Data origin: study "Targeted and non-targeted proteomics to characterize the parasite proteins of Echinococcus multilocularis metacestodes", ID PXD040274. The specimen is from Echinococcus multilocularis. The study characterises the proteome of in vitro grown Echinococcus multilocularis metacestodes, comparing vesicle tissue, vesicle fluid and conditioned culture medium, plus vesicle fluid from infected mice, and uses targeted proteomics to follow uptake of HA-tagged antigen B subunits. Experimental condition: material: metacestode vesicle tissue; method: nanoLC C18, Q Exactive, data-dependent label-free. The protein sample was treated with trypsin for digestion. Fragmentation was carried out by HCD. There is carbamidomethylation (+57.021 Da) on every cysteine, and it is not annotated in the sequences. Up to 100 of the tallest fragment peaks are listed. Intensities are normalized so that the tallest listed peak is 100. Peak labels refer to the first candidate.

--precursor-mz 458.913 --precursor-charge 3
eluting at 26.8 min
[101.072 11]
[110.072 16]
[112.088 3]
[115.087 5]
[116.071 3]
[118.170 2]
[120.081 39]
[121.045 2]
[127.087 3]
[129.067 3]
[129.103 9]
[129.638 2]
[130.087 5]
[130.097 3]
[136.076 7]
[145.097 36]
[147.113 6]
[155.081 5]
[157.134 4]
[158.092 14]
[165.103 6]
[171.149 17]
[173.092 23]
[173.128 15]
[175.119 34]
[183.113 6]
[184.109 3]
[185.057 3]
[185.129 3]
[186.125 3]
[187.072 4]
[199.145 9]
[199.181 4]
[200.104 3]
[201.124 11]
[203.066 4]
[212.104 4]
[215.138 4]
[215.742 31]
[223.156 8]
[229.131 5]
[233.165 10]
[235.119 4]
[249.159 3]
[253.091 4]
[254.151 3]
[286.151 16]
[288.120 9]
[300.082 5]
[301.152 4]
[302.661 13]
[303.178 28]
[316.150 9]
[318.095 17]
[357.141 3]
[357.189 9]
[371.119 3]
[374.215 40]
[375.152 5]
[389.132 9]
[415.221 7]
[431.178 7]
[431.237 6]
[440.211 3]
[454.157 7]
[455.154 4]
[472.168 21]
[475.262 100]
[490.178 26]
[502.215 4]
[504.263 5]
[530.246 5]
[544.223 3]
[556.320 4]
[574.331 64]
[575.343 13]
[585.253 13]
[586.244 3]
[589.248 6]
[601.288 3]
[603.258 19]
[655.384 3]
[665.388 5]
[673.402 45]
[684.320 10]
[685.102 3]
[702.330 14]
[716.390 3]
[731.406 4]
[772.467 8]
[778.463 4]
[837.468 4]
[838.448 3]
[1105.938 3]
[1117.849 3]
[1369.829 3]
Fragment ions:
175.119	y1 +R
303.178	y3 +GA
374.215	y4 +A
475.262	y5 +T
574.331	y6 +V
673.402	y7 +V
772.467	y8 +V
173.092	b2 +TA
288.120	b3 +D
375.152	b4 +S
490.178	b5 +D
603.258	b6 +I
702.330	b7 +V
158.092	y1-NH3
229.131	y2-NH3
286.151	y3-NH3
357.189	y4-NH3
556.320	y6-H2O
655.384	y7-H2O
155.081	b2-H2O
357.141	b4-H2O
472.168	b5-H2O
585.253	b6-H2O
684.320	b7-H2O
145.097	a2
101.072	int AG-CO
129.067	int AG
171.149	int VV-CO
173.128	int VT-CO
183.113	int VT-H2O
185.057	int DS-H2O
187.072	int AD
199.145	int VV
200.104	int AGA
201.124	int VT
203.066	int DS
300.082	int DSD-H2O
301.152	int TAGA
316.150	int SDI
318.095	int DSD
389.132	int ADSD
415.221	int SDIV
431.178	int DSDI
112.088	R-NH3 immonium
Possible identities:
- TADSDIVVVTAGAR [99%]
PTMs: none